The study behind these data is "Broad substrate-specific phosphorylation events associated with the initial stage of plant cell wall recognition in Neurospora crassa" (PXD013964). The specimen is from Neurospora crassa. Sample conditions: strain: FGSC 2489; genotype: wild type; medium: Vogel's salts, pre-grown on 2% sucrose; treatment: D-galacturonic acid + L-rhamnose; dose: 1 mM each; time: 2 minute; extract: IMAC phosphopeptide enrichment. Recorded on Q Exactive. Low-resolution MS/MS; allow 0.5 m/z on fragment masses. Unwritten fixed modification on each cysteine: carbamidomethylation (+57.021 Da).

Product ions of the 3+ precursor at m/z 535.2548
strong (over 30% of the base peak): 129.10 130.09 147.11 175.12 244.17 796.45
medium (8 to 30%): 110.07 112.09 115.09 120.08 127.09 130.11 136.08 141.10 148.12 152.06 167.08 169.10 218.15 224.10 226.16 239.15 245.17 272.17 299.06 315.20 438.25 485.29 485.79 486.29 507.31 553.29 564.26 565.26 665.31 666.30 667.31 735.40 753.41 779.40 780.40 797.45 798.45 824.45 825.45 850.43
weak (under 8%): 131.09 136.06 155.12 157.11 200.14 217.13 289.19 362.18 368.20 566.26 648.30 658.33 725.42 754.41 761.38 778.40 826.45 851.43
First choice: unassigned